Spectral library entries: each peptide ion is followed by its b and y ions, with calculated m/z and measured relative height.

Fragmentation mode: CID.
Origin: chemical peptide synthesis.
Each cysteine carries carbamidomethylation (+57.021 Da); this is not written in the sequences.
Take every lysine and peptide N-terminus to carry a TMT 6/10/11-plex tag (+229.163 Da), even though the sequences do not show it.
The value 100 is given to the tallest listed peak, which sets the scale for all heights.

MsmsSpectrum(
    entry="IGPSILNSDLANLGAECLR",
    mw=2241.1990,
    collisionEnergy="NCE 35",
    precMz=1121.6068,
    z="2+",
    m_z=[343.25, 400.28, 448.23, 497.33, 502.25, 558.80, 577.28, 584.36, 616.31, 648.31, 659.82, 697.44, 705.33, 810.53, 818.42, 829.93, 873.45, 921.97, 924.57, 932.46, 950.48, 1003.50, 1011.60, 1116.58, 1126.63, 1231.61, 1239.71, 1310.75, 1318.64, 1424.79, 1432.68, 1537.88, 1545.77, 1594.90, 1658.85, 1665.94, 1745.89, 1794.98, 1842.94, 1899.96, 1955.01],
    ab=[22, 17, 25, 5, 2, 4, 7, 16, 1, 12, 2, 37, 37, 38, 30, 4, 4, 3, 38, 39, 10, 34, 15, 10, 41, 22, 32, 27, 41, 24, 68, 29, 67, 10, 15, 10, 4, 18, 37, 100, 3],
    annotation=["b1", "b2", "y3", "b3", "y9²⁺", "y10²⁺", "y4", "b4", "y11²⁺", "y5", "y12²⁺", "b5", "y6", "b6", "y7", "y15²⁺", "y16²⁺", "y17²⁺", "b7", "y8", "y18²⁺", "y9", "b8", "y10", "b9", "y11", "b10", "b11", "y12", "b12", "y13", "b13", "y14", "b14", "y15", "b15", "y16", "b16", "y17", "y18", "b17"]
)

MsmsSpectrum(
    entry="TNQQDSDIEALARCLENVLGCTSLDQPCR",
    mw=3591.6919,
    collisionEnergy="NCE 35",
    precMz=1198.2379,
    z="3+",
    m_z=[432.20, 445.26, 560.26, 573.32, 675.29, 701.38, 816.40, 836.43, 875.40, 903.44, 972.99, 976.45, 1018.46, 1037.51, 1039.48, 1075.00, 1094.53, 1131.55, 1136.48, 1144.06, 1167.06, 1200.60, 1229.12, 1260.59, 1288.12, 1306.59, 1309.13, 1331.63, 1345.64, 1359.65, 1389.15, 1403.17, 1405.66, 1444.71, 1446.67, 1459.71, 1510.70, 1515.75, 1517.23, 1519.70, 1574.73, 1581.26, 1631.75, 1709.80],
    ab=[2, 1, 23, 2, 1, 1, 17, 1, 2, 1, 1, 3, 18, 11, 2, 3, 6, 6, 2, 5, 19, 2, 1, 7, 26, 4, 2, 4, 3, 2, 22, 2, 3, 3, 4, 2, 2, 3, 100, 12, 1, 6, 4, 5],
    annotation=["y3", "b2", "y4", "b3", "y5", "b4", "b5", "b13²⁺", "y7", "b6", "b15²⁺", "y8", "b7", "b16²⁺", "y17²⁺", "y18²⁺", "b17²⁺", "b8", "y9", "b18²⁺", "y20²⁺", "b19²⁺", "b20²⁺", "b9", "y22²⁺", "y11", "b21²⁺", "b10", "y23²⁺", "b22²⁺", "y24²⁺", "b23²⁺", "y12", "b11", "y25²⁺", "b24²⁺", "y26²⁺", "b12", "b25²⁺", "y13", "y27²⁺", "b26²⁺", "y28²⁺", "b28²⁺"]
)

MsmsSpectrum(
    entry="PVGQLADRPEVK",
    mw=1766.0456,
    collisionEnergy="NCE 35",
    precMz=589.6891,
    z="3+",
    m_z=[188.64, 327.22, 351.22, 376.28, 426.29, 429.27, 475.34, 483.31, 486.79, 522.31, 533.81, 578.85, 604.39, 611.37, 642.88, 646.86, 671.39, 696.40, 701.44, 720.92, 724.46, 795.49, 857.54, 910.52, 1043.60],
    ab=[3, 2, 11, 32, 17, 98, 48, 8, 3, 6, 55, 8, 11, 27, 3, 56, 39, 15, 100, 18, 20, 15, 12, 64, 2],
    annotation=["y1²⁺", "b1", "y4²⁺", "y1", "b2", "y5²⁺", "y2", "b3", "y6²⁺", "y7²⁺", "b8²⁺", "y8²⁺", "y3", "b4", "y9²⁺", "b10²⁺", "y10²⁺", "b11²⁺", "y4", "y11²⁺", "b5", "b6", "y5", "b7", "y7"]
)